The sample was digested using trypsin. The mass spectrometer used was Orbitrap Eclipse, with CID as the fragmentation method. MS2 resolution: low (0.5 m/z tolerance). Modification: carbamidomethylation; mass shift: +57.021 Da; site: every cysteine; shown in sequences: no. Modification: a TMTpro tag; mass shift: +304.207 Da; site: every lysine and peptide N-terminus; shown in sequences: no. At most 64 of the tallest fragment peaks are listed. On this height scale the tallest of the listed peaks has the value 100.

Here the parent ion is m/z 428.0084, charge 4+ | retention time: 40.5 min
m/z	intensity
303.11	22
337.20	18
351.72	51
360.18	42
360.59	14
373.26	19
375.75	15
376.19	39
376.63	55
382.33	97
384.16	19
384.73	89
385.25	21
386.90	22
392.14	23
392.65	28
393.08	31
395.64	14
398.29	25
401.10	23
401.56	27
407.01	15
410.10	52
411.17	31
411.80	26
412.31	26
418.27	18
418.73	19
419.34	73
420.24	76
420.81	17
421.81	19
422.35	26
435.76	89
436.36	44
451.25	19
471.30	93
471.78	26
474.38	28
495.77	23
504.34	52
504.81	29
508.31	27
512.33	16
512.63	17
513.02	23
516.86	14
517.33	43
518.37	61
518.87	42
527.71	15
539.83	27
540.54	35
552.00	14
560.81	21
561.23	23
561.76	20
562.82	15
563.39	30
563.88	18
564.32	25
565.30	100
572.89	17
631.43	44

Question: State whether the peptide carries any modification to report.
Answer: No, nothing to report.

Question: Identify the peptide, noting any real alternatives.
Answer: IVNHAPAHGGK (0.99)

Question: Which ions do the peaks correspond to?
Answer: b4^2+ = 384.73, b1 = 418.27, y6^2+ = 435.76, y1 = 451.25, y7^2+ = 471.30, b7^2+ = 504.34, y2 = 508.31, b2 = 517.33, y8^2+ = 539.83, y3 = 565.30, b8^2+ = 572.89, b3 = 631.43

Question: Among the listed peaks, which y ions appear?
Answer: y1, y2, y3, y6, y7 and y8.

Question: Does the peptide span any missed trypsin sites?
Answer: None were missed.

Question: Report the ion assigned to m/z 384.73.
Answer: The m/z 384.73 peak is b4^2+, meaning the first 4 residues (IVNH), charge 2+.